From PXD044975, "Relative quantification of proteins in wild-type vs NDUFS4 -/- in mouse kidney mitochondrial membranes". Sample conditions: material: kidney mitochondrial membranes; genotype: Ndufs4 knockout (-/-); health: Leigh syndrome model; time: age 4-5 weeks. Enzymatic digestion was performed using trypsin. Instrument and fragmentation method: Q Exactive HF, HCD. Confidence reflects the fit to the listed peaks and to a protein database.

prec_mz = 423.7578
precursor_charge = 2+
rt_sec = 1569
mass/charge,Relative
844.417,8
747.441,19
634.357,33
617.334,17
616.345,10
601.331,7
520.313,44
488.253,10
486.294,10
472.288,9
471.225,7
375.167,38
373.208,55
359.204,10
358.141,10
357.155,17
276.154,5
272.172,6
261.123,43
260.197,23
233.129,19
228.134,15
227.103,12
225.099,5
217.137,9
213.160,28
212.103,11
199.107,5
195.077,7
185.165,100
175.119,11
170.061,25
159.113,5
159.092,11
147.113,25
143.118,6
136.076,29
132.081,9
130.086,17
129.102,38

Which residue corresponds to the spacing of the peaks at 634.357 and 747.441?
The spacing of 113.084 matches leucine or isoleucine (L/I), whose residue mass is 113.084.

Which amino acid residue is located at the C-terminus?
K (lysine).

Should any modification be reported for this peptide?
The answer is no.

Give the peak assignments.
y1-H2O = 129.102, y1-NH3 = 130.086, Y immonium = 136.076, y1 = 147.113, a2 = 185.165, internal-NP = 212.103, b2 = 213.160, internal-LN = 228.134, internal-PY-CO = 233.129, y2 = 260.197, internal-PY = 261.123, internal-NPY = 375.167, internal-LNPY = 488.253, y4 = 520.313, y5-NH3 = 617.334, y5 = 634.357, y6 = 747.441

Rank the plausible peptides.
{"VLNPYIK": "near certain, 99%"}

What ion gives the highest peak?
For m/z 185.165, the assignment is a2: the first 2 residues (VL), charge 1+, minus CO.